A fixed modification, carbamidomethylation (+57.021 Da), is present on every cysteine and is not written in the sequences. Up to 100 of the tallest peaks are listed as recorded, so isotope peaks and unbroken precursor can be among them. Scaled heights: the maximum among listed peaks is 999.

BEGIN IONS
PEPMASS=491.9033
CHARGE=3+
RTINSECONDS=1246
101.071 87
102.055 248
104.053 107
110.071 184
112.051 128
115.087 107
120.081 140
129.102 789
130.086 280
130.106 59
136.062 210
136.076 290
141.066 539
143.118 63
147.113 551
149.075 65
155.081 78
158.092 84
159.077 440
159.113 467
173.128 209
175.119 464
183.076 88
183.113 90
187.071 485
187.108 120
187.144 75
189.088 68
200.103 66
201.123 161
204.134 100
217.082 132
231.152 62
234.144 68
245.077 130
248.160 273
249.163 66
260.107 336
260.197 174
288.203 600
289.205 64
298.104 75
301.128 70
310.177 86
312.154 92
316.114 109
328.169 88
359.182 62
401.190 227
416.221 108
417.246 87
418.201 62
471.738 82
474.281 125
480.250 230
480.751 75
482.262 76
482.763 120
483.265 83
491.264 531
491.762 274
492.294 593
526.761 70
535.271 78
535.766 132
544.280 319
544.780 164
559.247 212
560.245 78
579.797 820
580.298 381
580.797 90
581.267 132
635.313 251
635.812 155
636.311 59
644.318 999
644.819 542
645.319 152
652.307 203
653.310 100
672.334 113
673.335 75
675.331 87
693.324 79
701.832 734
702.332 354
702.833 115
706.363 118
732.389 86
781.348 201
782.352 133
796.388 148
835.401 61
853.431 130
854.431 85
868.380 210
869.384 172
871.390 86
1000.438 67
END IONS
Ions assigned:
mz,ion
175.119,y1 +R
288.203,y2 +L
417.246,y3 +E
675.331,y5 +EE
416.221,y6 2+ +R
480.250,y7 2+ +Q
544.280,y8 2+ +Q
579.797,y9 2+ +A
644.318,y10 2+ +E
701.832,y11 2+ +D
187.071,b2 +AD
316.114,b3 +E
158.092,y1-NH3
471.738,y7-NH3 2+
535.271,y8-H2O 2+
535.766,y8-NH3 2+
635.313,y10-H2O 2+
693.324,y11-NH3 2+
298.104,b3-H2O
159.077,a2
101.071,immonium Q
102.055,immonium E
289.205,y2 13C
480.751,y7 2+ 13C
544.780,y8 2+ 13C
580.298,y9 2+ 13C
580.797,y9 2+ 13C2
635.812,y10-H2O 2+ 13C
636.311,y10-H2O 2+ 13C2
644.819,y10 2+ 13C
645.319,y10 2+ 13C2
702.332,y11 2+ 13C
702.833,y11 2+ 13C2
Suggested sequence: ADEAQQREEELR - 0.99
Modifications: none; Intensity explained: 44%; Bonds covered: 10 of 11; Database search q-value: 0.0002; Measured neutral mass: 1472.688 Da; Order taken from the database: none

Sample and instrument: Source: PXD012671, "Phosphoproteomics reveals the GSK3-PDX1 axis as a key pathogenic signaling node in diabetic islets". Species in the dataset: Homo sapiens and Mus musculus. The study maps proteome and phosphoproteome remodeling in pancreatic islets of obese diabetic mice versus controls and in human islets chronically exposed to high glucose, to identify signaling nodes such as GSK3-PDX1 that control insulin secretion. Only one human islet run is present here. Sample details: material: pancreatic islets. The peptides result from digestion with trypsin. Spectra were acquired by HCD fragmentation; the instrument was Q Exactive.